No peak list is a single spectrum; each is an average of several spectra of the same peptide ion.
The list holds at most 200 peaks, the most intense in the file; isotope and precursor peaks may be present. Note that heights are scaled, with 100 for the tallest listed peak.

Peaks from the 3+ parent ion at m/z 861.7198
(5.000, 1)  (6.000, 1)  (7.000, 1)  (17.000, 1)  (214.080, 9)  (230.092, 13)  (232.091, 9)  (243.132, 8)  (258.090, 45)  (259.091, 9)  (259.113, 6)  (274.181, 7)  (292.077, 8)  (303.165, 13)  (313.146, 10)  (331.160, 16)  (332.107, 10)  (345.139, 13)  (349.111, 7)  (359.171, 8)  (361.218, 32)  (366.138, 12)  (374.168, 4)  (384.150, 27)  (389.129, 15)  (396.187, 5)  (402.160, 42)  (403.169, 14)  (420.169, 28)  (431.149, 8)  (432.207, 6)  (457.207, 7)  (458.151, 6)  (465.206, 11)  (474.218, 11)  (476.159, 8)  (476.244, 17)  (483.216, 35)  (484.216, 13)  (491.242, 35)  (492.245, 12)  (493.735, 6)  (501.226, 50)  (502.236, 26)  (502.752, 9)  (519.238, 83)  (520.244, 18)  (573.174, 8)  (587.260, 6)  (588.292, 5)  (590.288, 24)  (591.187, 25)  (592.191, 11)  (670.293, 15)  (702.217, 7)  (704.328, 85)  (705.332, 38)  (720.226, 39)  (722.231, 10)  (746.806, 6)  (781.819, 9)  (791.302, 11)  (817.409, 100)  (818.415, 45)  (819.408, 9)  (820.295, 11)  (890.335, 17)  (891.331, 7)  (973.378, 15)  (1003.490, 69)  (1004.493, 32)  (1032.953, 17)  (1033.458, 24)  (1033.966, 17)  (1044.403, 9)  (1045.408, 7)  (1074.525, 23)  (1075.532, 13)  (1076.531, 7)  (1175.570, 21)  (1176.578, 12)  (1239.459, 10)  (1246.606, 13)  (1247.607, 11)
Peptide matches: {"STSSGVPC(cam)MSDEVATAWLNNN(deam)SVR": "95%"}
Modified residues: carbamidomethylation on C8 and deamidation on N21
Molecular formula: C105H167N31O41S2
Calculated monoisotopic mass: 2582.1377 Da
Matched intensity: 78%
Cleavages seen: 12 of 23
Order taken from the database: S1-G5, P7-V13, V23-R24
Fragment annotation: y7 (817.409), y6 (704.328), b6 (519.238), y8 (1003.490), b6-H2O (501.226), int(PC(cam)) (258.090), y7 isotope (818.415), b5-H2O (402.160), int(PC(cam)MSDE) (720.226), y6 isotope (705.332), a6 (491.242), y8 isotope (1004.493), y3 (361.218), b5 (420.169), b6-H2O isotope (502.236), int(PC(cam)MSD) (591.187), y5 (590.288), y18++ isotope (1033.458), y9 (1074.525), y10 (1175.570), b6 isotope (520.244), y4 (476.244), y18++ (1032.953), y18++ 2nd isotope (1033.966), int(SSGV) (331.160), int(PC(cam)M) (389.129), b5-H2O isotope (403.169), b4-H2O (345.139), y9 isotope (1075.532), int(PC(cam)-CO) (230.092), y11 (1246.606), a6 isotope (492.245), y10 isotope (1176.578), int(PC(cam)MSD) isotope (592.191), y11 isotope (1247.607), int(SDE) (332.107), int(SSG) (232.091), int(SSG-H2O) (214.080), int(PC(cam)) isotope (259.091), y7 2nd isotope (819.408), int(PC(cam)MS) (476.159), int(C(cam)M) (292.077), int(TAW) (359.171), int(NNN(deam)S) (431.149), y9 2nd isotope (1076.531), int(LNNN(deam)) (457.207), y2 (274.181), y8-NH3++ (493.735), y10++ (588.292)

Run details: This one is from Zea mays. Peptides were fragmented with CID.